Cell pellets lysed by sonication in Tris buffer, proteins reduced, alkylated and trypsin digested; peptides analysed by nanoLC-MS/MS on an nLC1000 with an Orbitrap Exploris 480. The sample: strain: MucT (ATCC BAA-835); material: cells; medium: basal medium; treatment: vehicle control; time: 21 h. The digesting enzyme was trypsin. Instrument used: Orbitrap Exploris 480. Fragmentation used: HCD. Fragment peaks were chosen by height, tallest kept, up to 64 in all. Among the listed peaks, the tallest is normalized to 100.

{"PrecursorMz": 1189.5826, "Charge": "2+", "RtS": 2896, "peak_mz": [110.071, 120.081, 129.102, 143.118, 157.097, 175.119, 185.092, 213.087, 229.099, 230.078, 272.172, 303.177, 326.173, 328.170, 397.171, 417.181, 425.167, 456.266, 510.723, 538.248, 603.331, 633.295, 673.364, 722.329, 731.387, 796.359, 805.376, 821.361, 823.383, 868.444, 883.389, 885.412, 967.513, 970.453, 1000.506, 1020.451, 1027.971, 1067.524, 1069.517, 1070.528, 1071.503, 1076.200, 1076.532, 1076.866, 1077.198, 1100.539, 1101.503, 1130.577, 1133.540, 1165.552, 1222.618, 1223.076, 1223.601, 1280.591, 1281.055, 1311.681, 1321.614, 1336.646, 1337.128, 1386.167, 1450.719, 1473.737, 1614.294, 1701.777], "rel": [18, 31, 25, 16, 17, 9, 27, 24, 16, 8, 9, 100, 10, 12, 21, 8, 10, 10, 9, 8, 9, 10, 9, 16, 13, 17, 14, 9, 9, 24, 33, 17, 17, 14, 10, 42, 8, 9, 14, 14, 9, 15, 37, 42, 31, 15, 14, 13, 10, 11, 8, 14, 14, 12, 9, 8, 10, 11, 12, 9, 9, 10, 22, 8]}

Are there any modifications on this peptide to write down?
No reportable modification.

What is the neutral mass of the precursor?
2377.151 Da, calculated as (m/z − 1.00728) × 2.

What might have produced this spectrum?
#1 IMDGLFDLDDLYVHQVMTPR: 0.99

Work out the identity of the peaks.
110.071: H immonium
120.081: F immonium
175.119: y1
272.172: y2
417.181: b4
603.331: y5
731.387: y6
868.444: y7
967.513: y8
1067.524: y18^2
1130.577: y9
1473.737: y12

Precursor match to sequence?
The error is +2.5 ppm, given a calculated m/z of 1189.5796.

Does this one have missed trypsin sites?
Zero.